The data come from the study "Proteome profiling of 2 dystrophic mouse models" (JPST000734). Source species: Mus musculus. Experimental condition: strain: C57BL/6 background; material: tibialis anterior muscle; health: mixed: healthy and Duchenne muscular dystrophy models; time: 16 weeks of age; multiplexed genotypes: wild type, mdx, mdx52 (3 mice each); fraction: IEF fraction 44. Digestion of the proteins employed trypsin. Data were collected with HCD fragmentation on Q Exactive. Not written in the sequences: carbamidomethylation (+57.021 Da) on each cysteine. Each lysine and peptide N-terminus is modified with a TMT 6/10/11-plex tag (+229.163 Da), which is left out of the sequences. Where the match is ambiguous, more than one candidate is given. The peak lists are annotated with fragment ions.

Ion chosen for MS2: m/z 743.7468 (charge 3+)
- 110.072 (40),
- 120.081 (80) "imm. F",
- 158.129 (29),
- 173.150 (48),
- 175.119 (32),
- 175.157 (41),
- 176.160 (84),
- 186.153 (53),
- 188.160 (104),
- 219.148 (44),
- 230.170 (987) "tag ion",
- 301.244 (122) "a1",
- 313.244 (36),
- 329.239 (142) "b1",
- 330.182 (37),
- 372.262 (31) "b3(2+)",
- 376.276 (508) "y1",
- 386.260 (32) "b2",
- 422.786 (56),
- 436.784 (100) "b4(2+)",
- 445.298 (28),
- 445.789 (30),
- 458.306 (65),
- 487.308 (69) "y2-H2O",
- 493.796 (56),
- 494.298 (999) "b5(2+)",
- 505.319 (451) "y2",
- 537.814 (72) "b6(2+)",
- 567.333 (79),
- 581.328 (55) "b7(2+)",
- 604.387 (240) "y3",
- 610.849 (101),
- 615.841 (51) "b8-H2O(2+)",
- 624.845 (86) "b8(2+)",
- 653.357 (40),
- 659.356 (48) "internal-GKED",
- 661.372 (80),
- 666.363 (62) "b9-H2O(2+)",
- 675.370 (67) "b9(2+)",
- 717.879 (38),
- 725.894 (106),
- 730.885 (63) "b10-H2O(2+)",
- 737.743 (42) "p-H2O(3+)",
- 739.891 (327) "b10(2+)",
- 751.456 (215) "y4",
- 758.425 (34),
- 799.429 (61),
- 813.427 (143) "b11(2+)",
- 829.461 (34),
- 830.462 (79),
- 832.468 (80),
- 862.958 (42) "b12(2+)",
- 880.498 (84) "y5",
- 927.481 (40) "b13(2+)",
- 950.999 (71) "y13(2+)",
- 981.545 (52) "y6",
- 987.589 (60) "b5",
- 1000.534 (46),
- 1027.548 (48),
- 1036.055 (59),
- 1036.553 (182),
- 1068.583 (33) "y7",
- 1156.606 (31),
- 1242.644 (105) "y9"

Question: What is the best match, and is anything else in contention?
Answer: VGKEDSSSTEFVEK
How sure: 99%